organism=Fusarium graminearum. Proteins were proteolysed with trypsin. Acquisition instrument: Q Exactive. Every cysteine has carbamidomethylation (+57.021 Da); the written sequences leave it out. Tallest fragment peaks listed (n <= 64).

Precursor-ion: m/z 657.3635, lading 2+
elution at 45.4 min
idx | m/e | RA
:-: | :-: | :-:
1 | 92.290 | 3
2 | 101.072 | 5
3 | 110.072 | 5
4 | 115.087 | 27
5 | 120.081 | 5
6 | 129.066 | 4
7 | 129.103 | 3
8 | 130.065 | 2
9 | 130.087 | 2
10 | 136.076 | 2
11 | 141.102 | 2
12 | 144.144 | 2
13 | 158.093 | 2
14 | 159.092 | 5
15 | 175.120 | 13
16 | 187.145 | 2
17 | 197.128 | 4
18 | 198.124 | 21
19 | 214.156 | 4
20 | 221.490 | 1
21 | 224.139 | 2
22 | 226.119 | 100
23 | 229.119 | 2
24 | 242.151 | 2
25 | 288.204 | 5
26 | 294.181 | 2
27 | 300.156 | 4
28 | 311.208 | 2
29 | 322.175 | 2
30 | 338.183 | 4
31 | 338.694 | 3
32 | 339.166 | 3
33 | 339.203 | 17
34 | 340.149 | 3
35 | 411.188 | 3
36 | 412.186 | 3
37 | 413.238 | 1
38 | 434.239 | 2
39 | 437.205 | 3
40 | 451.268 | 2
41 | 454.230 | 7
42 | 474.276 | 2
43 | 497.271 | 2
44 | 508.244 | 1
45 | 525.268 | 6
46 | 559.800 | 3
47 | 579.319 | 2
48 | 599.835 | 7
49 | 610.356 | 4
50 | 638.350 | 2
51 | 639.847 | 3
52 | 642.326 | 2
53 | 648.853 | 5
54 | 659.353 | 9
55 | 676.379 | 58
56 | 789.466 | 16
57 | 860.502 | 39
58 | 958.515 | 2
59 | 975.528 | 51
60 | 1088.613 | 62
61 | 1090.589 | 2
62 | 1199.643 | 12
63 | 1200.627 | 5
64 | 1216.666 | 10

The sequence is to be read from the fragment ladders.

Given a precursor m/z of 657.3635 and a charge of 2+, the neutral mass equals 1312.712 Da.

y ions in order from the C-terminus, measured from water plus a proton (19.018):
y1 175.120: +156.102 = R
y2 338.183: +163.063 = Y
y3 451.268: +113.085 = L/I
y5 676.379: +225.111 = a gap that could be P + Q
y6 789.466: +113.087 = L/I
y7 860.502: +71.036 = A
y8 975.528: +115.026 = D
y9 1088.613: +113.085 = L/I
y10 1216.666: +128.053 = Q
Last y ion to MH+: 97.05 = P

b ions read from the N-terminal end; the starting point is a proton (1.007):
b2 226.119: +225.112 = a gap that could be P + Q
b3 339.203: +113.084 = L/I
b4 454.230: +115.027 = D
b5 525.268: +71.038 = A
b6 638.350: +113.082 = L/I

Putting the steps together: PQLDAL[225.111 Da]LYR. This is not a full sequence. Any L could be I.

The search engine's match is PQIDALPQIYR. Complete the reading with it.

PQ accounts for the 225.111 gap (calc. 225.111).
The peptide's calculated mass is 1312.714 Da.

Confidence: 0.99
Peak assignments: y1 175.120, y2 338.183, y3 451.268, y5 676.379, y5++ 338.694, y6 789.466, y7 860.502, y8 975.528, y9 1088.613, y10 1216.666, b2 226.119, b3 339.203, b4 454.230, b5 525.268, b6 638.350, y1-NH3 158.093, y3-NH3 434.239, y5-NH3 659.353, y10-NH3 1199.643, y10-H2O++ 599.835, b3-NH3 322.175, b4-NH3 437.205, b5-NH3 508.244, a2 198.124, a3 311.208, a5 497.271, a6 610.356, precursor-NH3++ 648.853, internal-QI-CO 214.156, internal-ID 229.119, internal-QI 242.151, internal-IDA 300.156, internal-IDAL 413.238, imm(Q) 101.072, imm(Y) 136.076